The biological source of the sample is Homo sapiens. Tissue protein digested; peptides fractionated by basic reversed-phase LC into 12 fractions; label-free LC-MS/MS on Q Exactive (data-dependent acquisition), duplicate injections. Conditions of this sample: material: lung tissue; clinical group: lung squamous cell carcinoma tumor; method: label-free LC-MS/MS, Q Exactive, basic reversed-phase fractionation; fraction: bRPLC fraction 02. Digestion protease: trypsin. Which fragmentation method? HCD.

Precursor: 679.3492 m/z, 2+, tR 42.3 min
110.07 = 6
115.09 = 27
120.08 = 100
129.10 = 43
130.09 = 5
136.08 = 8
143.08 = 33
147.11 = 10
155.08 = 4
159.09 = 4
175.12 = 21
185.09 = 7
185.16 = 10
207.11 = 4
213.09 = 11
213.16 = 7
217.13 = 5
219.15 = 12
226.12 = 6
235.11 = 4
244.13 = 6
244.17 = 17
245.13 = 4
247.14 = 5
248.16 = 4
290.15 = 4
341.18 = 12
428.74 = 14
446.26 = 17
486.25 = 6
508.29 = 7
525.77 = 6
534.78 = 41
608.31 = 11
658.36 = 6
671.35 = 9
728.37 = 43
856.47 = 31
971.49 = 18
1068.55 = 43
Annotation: y1 = 175.12; y4 = 508.29; y5 = 671.35; y6 = 728.37; y7 = 856.47; y7++ = 428.74; y8 = 971.49; y8++ = 486.25; y9 = 1068.55; y9++ = 534.78; y10++ = 608.31; b1 = 143.08; b2 = 290.15; y9-H2O++ = 525.77; a1 = 115.09; int(PD-CO) = 185.09; int(SF-CO) = 207.11; int(PD) = 213.09; int(FP-CO) = 217.13; int(FV-CO) = 219.15; int(SF) = 235.11; int(DK) = 244.13; int(FP) = 245.13; int(FV) = 247.14; int(PDK) = 341.18; imm(F) = 120.08; imm(Y) = 136.08
Rank 1: [Carbamyl]-VFPDKGYSFVR (secure, 99%)
PTMs: carbamylation on the N-terminus | Formula: C64H92N16O17 | Monoisotopic mass: 1356.6826 Da | Precursor error: +0.9 ppm | Cleavages seen: 8 of 10 | Species: Homo sapiens | Neutral mass: 1356.684 Da